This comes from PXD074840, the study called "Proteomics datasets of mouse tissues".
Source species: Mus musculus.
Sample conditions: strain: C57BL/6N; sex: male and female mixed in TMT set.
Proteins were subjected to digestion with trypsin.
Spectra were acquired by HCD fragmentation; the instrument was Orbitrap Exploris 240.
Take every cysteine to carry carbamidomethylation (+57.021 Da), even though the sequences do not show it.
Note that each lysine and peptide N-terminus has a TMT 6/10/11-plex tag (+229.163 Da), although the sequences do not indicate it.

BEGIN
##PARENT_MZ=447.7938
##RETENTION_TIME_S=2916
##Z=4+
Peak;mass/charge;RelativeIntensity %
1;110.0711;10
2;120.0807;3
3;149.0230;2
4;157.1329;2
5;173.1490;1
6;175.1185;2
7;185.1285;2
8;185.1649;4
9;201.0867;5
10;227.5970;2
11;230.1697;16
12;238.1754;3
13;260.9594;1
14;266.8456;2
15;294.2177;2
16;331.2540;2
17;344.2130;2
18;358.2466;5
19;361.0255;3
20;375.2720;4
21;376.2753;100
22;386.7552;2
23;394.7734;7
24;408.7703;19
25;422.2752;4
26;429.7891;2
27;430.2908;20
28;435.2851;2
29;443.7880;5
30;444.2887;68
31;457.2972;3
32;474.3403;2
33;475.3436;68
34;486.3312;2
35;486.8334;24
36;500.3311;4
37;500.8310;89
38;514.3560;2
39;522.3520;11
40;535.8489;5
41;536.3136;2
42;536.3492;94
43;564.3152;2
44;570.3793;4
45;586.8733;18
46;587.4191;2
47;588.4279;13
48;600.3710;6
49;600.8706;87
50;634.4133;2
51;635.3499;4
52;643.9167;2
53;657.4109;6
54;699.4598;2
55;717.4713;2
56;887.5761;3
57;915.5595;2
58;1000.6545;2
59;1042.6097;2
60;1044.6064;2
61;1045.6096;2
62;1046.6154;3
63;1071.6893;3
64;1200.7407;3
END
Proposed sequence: KQTALAELVK
Conf.: almost certain, 99%
Modifications: only the fixed ones | Formula: C73[13C]12H149N16[15N]3O21 | Calculated mass: 1787.1489 Da | Share of listed intensity explained: 76% | Cleavages seen: 9 of 9 | Protein match: Albumin (Alb, P07724) | Location: 549-558 | Protein's organism: Mus musculus
Peak labels:
mz,ion
157.1329,int(AL-CO)
185.1285,int(AL)
201.0867,int(AE)
230.1697,intact tag
238.1754,y2²⁺
294.2177,b1²⁺
358.2466,b2²⁺
376.2753,y1
408.7703,b3²⁺
435.2851,b4-H2O²⁺
444.2887,b4²⁺
475.3436,y2
500.8310,b5²⁺
536.3492,b6²⁺
588.4279,y3
600.8706,b7²⁺
657.4109,b8²⁺
699.4598,y4-H2O
717.4713,y4
887.5761,b4
1000.6545,b5
1071.6893,b6
1200.7407,b7